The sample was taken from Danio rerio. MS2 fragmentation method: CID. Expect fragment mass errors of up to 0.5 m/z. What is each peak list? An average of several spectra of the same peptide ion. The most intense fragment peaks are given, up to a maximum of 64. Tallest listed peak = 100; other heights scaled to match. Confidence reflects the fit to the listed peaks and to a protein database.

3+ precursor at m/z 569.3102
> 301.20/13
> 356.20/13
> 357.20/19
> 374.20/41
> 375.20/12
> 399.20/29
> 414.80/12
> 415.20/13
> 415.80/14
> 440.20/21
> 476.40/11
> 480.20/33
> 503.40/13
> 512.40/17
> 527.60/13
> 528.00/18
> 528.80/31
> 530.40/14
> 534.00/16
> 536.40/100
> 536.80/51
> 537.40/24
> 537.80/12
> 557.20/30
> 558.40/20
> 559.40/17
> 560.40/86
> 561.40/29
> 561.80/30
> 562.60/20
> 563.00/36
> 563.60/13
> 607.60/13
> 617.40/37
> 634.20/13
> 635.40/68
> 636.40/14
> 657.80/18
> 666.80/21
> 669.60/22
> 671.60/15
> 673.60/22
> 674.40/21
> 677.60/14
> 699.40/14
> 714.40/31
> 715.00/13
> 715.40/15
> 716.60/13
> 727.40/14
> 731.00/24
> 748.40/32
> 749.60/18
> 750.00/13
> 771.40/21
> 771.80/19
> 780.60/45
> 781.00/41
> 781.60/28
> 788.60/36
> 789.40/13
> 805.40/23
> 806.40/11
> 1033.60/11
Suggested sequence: YDSIGVIGLDLWQVK
How sure: confident
Elemental formula: C80H124N18O23
Share of listed intensity explained: 41%
Bonds covered: 10 of 14
Residues whose order the peaks leave open: Y1-D2, S3-V6
Explained peaks: [(374.20, "y3"), (560.40, "y4"), (673.60, "y5"), (788.60, "y6"), (480.20, "y8++"), (536.80, "y9++"), (714.40, "y13++"), (635.40, "b6"), (748.40, "b7"), (805.40, "b8"), (1033.60, "b10"), (731.00, "b13++"), (780.60, "b14++"), (617.40, "b6-H2O"), (375.20, "y3 isotope"), (561.40, "y4 isotope"), (636.40, "b6 isotope"), (749.60, "b7 isotope"), (789.40, "y6 isotope"), (806.40, "b8 isotope")]